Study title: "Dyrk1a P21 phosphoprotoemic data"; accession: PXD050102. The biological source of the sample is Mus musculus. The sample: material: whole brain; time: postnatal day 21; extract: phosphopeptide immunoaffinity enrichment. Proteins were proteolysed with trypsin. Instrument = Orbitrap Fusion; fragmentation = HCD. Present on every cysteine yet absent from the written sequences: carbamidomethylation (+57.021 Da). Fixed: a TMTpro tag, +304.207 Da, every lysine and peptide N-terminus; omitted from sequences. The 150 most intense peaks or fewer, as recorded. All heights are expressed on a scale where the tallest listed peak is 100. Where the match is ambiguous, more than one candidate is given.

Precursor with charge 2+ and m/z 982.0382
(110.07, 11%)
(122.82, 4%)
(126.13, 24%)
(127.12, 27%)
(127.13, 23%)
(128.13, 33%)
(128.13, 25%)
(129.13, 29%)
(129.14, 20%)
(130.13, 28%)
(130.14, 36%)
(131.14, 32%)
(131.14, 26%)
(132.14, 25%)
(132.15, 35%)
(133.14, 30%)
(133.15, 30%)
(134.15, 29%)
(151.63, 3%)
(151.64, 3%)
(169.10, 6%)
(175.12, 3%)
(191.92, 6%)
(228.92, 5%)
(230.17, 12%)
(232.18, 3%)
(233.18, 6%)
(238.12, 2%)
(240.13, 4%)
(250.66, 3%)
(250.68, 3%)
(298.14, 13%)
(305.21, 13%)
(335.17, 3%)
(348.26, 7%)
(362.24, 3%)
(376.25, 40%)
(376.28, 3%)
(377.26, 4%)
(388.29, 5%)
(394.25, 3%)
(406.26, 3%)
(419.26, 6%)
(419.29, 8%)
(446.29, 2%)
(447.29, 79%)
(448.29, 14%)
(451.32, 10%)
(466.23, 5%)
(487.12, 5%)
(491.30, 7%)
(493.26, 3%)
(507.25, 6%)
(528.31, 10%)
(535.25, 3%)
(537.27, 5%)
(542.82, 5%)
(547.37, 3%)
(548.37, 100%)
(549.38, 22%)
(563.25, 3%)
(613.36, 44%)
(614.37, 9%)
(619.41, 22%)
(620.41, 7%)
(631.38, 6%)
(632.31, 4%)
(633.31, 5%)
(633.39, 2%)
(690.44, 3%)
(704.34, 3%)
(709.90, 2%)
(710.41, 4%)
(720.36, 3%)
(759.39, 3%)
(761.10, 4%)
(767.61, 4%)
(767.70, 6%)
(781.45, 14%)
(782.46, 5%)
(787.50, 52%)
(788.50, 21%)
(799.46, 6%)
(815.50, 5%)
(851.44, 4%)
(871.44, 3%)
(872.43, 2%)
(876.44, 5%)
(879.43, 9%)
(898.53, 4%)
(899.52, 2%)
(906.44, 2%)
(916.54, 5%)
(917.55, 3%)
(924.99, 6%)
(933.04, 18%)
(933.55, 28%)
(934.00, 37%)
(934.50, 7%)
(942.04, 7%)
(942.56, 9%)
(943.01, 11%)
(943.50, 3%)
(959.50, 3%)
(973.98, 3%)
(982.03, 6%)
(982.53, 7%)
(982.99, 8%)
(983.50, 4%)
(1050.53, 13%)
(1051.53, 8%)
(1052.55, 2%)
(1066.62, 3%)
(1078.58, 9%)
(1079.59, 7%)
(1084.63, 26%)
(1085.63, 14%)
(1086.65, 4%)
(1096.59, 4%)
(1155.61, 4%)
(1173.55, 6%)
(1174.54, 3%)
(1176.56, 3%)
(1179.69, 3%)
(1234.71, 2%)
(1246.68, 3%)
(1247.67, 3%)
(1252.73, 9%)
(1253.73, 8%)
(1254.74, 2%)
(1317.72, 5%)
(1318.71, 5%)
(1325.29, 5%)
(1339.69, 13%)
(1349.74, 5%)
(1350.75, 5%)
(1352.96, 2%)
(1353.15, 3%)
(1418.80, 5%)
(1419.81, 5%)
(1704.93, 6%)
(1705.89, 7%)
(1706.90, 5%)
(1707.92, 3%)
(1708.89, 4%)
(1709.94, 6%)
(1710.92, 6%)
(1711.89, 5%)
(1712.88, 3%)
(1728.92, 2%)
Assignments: 451.32 is y1; 548.37 is y2; 619.41 is y3; 690.44 is y4; 787.50 is y5; 916.54 is y6; 1084.63 is y8; 542.82 is y8++; 1252.73 is y10; 376.25 is b1; 447.29 is b2; 879.43 is b6; 1176.56 is b9; 898.53 is y6-H2O; 899.52 is y6-NH3; 1066.62 is y8-H2O; 1234.71 is y10-H2O; 1418.80 is y12-H3PO4; 709.90 is y12-H3PO4++; 613.36 is b4-H3PO4; 710.41 is b5-H3PO4; 781.45 is b6-H3PO4; 1078.58 is b9-H3PO4; 1246.68 is b11-H3PO4; 1317.72 is b12-H3PO4; 348.26 is a1; 419.29 is a2; 851.44 is a6; 933.04 is parent-H3PO4++; 982.03 is parent++; 169.10 is AP internal; 240.13 is APA internal; 298.14 is PAE internal; 466.23 is PAPAE internal; 537.27 is PAEPAA internal; 305.21 is tag ion; 126.13 is tag reporter; 127.12 is tag reporter; 127.13 is tag reporter; 128.13 is tag reporter; 128.13 is tag reporter; 129.13 is tag reporter; 129.14 is tag reporter; 130.13 is tag reporter; 130.14 is tag reporter; 131.14 is tag reporter; 131.14 is tag reporter; 132.14 is tag reporter; 132.15 is tag reporter; 133.14 is tag reporter; 133.15 is tag reporter; 134.15 is tag reporter; 377.26 is b1 13C; 448.29 is b2 13C; 549.38 is y2 13C; 614.37 is b4-H3PO4 13C; 620.41 is y3 13C; 782.46 is b6-H3PO4 13C; 788.50 is y5 13C; 917.55 is y6 13C; 982.53 is parent++ 13C; 1079.59 is b9-H3PO4 13C; 1085.63 is y8 13C; 1086.65 is y8 13C2; 1247.67 is b11-H3PO4 13C; 1253.73 is y10 13C; 1254.74 is y10 13C2; 1318.71 is b12-H3PO4 13C; 1419.81 is y12-H3PO4 13C
Possible peptides:
- AAPS[+79.9663]PAPAEPAAPK - 99%
Elemental formula: C73[13C]14H142N17[15N]4O27P
Calculated mass: 1962.0473 Da
Precursor error: +7.4 ppm
Protein match: BAG family molecular chaperone regulator 3 (Bag3, Q9JLV1)
Organism: Mus musculus
Order not shown by the fragments: P3-S4, P5-A6, P7-A8